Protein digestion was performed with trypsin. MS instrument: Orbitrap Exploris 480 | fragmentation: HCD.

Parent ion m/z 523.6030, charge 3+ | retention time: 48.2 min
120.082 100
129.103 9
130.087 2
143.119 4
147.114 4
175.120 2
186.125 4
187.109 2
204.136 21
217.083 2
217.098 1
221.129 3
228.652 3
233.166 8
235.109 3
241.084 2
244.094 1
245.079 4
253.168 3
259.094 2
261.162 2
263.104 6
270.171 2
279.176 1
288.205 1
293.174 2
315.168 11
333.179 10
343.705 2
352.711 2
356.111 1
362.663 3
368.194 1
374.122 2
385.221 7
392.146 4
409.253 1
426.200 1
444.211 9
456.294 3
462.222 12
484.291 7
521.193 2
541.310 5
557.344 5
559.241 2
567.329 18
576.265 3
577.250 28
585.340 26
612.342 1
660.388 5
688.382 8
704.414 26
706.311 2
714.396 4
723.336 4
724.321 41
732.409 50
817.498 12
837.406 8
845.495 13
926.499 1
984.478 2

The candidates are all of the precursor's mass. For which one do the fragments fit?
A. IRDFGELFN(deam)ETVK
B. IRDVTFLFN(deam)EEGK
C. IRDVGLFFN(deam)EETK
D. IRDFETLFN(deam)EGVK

Answer: B
How many b and y ions match? 2 for A, 15 for B, 4 for C and 2 for D.

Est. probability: 0.99
Peak annotations:
120.082 → imm F
129.103 → y1-H2O
130.087 → y1-NH3
147.114 → y1
186.125 → y2-H2O
187.109 → y2-NH3
204.136 → y2
217.083 → N(deam)E-CO internal
233.166 → FL-CO internal
235.109 → FN(deam)-CO internal
241.084 → EE-H2O internal
245.079 → N(deam)E internal
253.168 → b2-NH3
259.094 → EE internal
261.162 → FL internal
263.104 → FN(deam) internal
293.174 → b5++
315.168 → y3-H2O
333.179 → y3
356.111 → N(deam)EE-H2O internal
362.663 → y6++
368.194 → b3-NH3
374.122 → N(deam)EE internal
385.221 → b3
392.146 → FN(deam)E internal
444.211 → y4-H2O
456.294 → a4
462.222 → y4
484.291 → b4
521.193 → FN(deam)EE internal
557.344 → a5
559.241 → y5-H2O
567.329 → b5-H2O
577.250 → y5
585.340 → b5
704.414 → a6
706.311 → y6-H2O
714.396 → b6-H2O
724.321 → y6
732.409 → b6
817.498 → a7
837.406 → y7
845.495 → b7
984.478 → y8